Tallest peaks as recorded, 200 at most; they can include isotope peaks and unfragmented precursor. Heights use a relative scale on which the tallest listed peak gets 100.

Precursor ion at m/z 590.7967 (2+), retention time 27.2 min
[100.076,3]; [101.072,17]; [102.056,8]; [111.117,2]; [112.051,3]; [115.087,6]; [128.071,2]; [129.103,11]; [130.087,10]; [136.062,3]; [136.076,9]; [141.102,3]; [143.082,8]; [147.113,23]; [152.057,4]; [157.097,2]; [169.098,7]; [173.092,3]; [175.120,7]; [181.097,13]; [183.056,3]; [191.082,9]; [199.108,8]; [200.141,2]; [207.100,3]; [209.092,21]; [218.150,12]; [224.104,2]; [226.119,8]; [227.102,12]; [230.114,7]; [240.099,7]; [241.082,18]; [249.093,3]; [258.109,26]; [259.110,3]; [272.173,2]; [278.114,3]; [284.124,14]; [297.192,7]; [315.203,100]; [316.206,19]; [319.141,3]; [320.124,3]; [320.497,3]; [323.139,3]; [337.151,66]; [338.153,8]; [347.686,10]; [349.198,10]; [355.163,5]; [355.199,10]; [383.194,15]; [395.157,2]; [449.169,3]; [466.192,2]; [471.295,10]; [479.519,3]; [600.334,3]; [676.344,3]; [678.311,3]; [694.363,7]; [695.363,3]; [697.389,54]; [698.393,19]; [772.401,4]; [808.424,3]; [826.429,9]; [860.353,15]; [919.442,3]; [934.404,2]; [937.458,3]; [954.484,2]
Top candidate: EPQEPEGVPAK [0.99]
Mods: none; Formula: C51H81N13O19; Monoisotopic mass: 1179.5772 Da
Assignments: 147.113 = y1, 218.150 = y2, 315.203 = y3, 471.295 = y5, 600.334 = y6, 697.389 = y7, 349.198 = y7 2+, 826.429 = y8, 954.484 = y9, 227.102 = b2, 355.163 = b3, 129.103 = y1-H2O, 130.087 = y1-NH3, 200.141 = y2-H2O, 297.192 = y3-H2O, 808.424 = y8-H2O, 937.458 = y9-NH3, 209.092 = b2-H2O, 337.151 = b3-H2O, 466.192 = b4-H2O, 102.056 = a1, 199.108 = a2, 141.102 = PA-CO internal, 157.097 = GV internal, 169.098 = PA internal, 226.119 = PQ internal, 230.114 = QE-CO internal, 240.099 = QE-H2O internal, 258.109 = QE internal, 284.124 = PEG internal, 383.194 = PEGV internal, 101.072 = imm(Q), 259.110 = QE internal isotope, 316.206 = y3 isotope, 338.153 = b3-H2O isotope, 698.393 = y7 isotope

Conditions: The sample is from Drosophila melanogaster. The peptides result from digestion with trypsin. Data were collected with HCD fragmentation on Q Exactive.